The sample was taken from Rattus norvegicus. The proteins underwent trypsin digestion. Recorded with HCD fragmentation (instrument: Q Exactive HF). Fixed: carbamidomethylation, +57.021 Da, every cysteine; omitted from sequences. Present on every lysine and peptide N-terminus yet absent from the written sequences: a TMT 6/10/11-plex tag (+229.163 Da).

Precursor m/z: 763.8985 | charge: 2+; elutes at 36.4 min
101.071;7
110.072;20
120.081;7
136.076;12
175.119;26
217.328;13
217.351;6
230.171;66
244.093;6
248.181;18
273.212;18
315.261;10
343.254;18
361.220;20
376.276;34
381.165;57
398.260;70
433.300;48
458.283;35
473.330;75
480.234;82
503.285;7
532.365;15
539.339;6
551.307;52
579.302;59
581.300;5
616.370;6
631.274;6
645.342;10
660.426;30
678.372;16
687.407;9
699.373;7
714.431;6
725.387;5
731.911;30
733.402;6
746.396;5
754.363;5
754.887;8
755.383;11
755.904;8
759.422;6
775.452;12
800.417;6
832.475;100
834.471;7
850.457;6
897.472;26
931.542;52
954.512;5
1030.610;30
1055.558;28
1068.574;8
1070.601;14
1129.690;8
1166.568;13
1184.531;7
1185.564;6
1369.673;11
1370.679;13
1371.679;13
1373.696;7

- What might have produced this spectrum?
  LCLAYGGSDVSR (confident, 99%)

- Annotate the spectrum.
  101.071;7 [?]
110.072;20 [?]
120.081;7 [?]
136.076;12 [Imm-Y]
175.119;26 [y1]
217.328;13 [?]
217.351;6 [?]
230.171;66 [tag ion]
244.093;6 [?]
248.181;18 [?]
273.212;18 [?]
315.261;10 [a1]
343.254;18 [b1]
361.220;20 [y3]
376.276;34 [?]
381.165;57 [?]
398.260;70 [?]
433.300;48 [?]
458.283;35 [?]
473.330;75 [?]
480.234;82 [?]
503.285;7 [b2]
532.365;15 [?]
539.339;6 [?]
551.307;52 [?]
579.302;59 [?]
581.300;5 [?]
616.370;6 [b3]
631.274;6 [?]
645.342;10 [?]
660.426;30 [?]
678.372;16 [?]
687.407;9 [b4]
699.373;7 [?]
714.431;6 [?]
725.387;5 [?]
731.911;30 [?]
733.402;6 [?]
746.396;5 [?]
754.363;5 [?]
754.887;8 [p-H2O^2]
755.383;11 [p-NH3^2]
755.904;8 [?]
759.422;6 [?]
775.452;12 [?]
800.417;6 [?]
832.475;100 [?]
834.471;7 [?]
850.457;6 [b5]
897.472;26 [?]
931.542;52 [?]
954.512;5 [?]
1030.610;30 [?]
1055.558;28 [?]
1068.574;8 [?]
1070.601;14 [?]
1129.690;8 [?]
1166.568;13 [b9]
1184.531;7 [y11]
1185.564;6 [?]
1369.673;11 [?]
1370.679;13 [?]
1371.679;13 [?]
1373.696;7 [?]